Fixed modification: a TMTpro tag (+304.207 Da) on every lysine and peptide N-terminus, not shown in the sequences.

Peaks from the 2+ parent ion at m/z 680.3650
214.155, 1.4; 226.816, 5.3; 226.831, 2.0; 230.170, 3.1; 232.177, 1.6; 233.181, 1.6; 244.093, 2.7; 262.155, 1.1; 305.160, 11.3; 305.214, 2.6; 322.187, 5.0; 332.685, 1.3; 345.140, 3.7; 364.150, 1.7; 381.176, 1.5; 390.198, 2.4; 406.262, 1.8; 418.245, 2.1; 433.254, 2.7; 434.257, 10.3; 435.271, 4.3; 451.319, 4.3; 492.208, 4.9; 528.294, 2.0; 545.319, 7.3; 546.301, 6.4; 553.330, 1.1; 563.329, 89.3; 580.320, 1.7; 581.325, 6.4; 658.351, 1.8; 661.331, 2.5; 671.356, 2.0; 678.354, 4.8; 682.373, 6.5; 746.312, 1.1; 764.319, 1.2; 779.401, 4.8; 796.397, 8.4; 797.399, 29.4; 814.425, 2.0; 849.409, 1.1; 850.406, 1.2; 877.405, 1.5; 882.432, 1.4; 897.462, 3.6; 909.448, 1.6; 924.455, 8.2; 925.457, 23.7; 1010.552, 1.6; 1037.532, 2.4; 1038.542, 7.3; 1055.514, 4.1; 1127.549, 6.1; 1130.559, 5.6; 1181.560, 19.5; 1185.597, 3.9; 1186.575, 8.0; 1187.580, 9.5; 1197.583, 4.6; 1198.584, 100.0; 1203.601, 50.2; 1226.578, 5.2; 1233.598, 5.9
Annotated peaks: 244.093 (DQ internal), 305.160 (y2-NH3), 305.214 (cleaved tag), 322.187 (y2), 345.140 (TDQ internal), 364.150 (FTD internal), 406.262 (a1), 418.245 (y3-NH3), 434.257 (b1), 435.271 (y3), 492.208 (FTDQ internal), 545.319 (y4-H2O), 546.301 (y4-NH3), 553.330 (a2), 563.329 (y4), 581.325 (b2), 661.331 (y5-NH3), 671.356 (prec-H2O 2+), 678.354 (y5), 682.373 (b3), 779.401 (y6), 797.399 (b4), 897.462 (a5), 909.448 (y7-NH3), 925.457 (b5), 1010.552 (a6), 1038.542 (b6)
Sequences that fit:
- EFTDQIFR, probability 0.99
Theoretical neutral mass: 1358.7155 Da
Precursor error: -0.0 ppm
Cleavages seen: 6 of 7
Neutral mass: 1358.715 Da

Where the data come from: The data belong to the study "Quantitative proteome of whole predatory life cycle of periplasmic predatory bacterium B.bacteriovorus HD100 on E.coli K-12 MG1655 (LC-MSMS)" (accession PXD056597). The biological material was derived from Bdellovibrio bacteriovorus HD100. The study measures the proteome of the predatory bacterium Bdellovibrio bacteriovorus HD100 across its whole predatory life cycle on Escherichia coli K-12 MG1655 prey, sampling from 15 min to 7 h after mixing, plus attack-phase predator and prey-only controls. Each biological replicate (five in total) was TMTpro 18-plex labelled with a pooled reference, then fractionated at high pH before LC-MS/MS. Proteolysis was carried out with trypsin. The experiment used Orbitrap Fusion Lumos as its mass spectrometer.